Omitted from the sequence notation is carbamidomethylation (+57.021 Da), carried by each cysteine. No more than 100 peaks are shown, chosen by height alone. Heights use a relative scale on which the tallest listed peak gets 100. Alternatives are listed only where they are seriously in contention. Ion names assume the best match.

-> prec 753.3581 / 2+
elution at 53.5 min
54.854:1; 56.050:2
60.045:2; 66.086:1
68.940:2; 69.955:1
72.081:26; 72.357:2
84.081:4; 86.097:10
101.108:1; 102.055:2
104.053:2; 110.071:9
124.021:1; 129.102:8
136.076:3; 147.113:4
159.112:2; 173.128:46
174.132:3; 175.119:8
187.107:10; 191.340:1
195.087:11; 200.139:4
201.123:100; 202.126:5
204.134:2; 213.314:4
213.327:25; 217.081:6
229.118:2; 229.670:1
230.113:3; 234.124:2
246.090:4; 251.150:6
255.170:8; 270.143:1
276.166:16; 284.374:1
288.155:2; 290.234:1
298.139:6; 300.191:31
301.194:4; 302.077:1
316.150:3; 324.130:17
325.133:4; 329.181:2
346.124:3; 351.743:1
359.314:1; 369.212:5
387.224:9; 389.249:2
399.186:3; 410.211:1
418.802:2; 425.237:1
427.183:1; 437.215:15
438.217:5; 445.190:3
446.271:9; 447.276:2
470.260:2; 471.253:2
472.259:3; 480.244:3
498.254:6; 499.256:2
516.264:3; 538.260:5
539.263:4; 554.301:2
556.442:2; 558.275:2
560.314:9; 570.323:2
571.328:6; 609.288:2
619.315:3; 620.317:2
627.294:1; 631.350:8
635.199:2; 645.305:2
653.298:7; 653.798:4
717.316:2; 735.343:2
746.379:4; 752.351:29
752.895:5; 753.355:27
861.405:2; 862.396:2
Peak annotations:
60.045	a1
72.081	immonium V
86.097	immonium L/I
102.055	immonium E
159.112	int. VS-CO
173.128	a2
174.132	a2+i
175.119	y1
187.107	int. VS
201.123	b2
202.126	b2+i
217.081	int. SE
276.166	y2
298.139	int. VSE-H2O
300.191	b3
301.194	b3+i
316.150	int. VSE
346.124	int. SEE
369.212	b4-H2O
387.224	b4
389.249	y3
445.190	int. VSEE
446.271	y4
447.276	y4+i
498.254	b5-H2O
499.256	b5-H2O+i
516.264	b5
560.314	y5
627.294	b6-H2O
631.350	y6
645.305	b6
653.298	y12^2
653.798	y12^2+i
746.379	y7
753.355	precursor^2
861.405	y8
ID: SIVSEEDDANGITR
P(correct): 99%
PTMs: none
Chemical formula: C60H100N18O27
Bonds covered: 12 of 13
Source protein: Taurine catabolism dioxygenase TauD (CNAG_01542, J9VTG4)
Position in protein: 193-206
Taxon: Cryptococcus neoformans
Order not shown by the fragments: S1-I2

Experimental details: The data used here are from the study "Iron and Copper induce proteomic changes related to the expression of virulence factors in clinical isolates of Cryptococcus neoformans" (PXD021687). Species: Cryptococcus neoformans VNI. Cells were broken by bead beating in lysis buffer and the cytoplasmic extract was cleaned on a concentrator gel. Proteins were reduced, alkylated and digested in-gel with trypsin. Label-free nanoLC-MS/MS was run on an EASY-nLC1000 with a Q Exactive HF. Proteins were digested with trypsin. The mass spectrometer was Q Exactive HF.